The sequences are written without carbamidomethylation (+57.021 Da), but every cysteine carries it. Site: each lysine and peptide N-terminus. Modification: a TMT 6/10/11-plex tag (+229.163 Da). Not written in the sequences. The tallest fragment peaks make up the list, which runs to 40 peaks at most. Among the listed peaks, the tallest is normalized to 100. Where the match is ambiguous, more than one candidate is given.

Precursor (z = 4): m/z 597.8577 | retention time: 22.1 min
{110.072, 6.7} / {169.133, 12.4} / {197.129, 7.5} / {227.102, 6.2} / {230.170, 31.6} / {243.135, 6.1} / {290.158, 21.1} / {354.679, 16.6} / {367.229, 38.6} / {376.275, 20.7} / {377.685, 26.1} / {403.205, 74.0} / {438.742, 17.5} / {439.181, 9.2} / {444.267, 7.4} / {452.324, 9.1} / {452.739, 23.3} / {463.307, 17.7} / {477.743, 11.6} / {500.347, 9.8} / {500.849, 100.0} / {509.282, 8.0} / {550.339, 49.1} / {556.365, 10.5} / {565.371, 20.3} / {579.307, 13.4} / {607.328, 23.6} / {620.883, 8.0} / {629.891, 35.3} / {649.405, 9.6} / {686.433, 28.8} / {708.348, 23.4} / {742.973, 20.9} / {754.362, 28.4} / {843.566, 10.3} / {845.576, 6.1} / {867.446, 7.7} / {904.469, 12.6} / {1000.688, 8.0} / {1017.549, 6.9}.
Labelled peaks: 376.275: y1 +K | 452.324: y4²⁺ +GIK | 1000.688: y5 +P | 500.849: y5²⁺ | 565.371: y6²⁺ +E | 629.891: y7²⁺ +E | 686.433: y8²⁺ +L | 742.973: y9²⁺ +L | 367.229: b1 +H | 579.307: b3 +PD | 290.158: b3²⁺ | 708.348: b4 +E | 354.679: b4²⁺ | 403.205: b5²⁺ +P | 904.469: b6 +V | 452.739: b6²⁺ | 1017.549: b7 +L | 509.282: b7²⁺ | 556.365: y6-H2O²⁺ | 620.883: y7-H2O²⁺ | 169.133: PV-CO internal | 197.129: PV internal | 227.102: EP internal | 243.135: LE internal | 439.181: PDEP internal | 110.072: immonium H | 230.170: whole tag
Ranked matches:
1) HPDEPVLLEEPGIKK: 99%
Modified residues: only the fixed ones | Precursor error: -0.7 ppm | Share of listed intensity explained: 72% | Cleavages seen: 11 of 14 | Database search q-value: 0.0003 | Observed mass: 2387.402 Da

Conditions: The sample derives from Gallus gallus. Recorded for this sample: strain: specific-pathogen-free chicken; material: bursa of Fabricius; fraction: 8. The enzyme used for digestion was trypsin. The measurements used Q Exactive Plus as the mass spectrometer and HCD for fragmentation.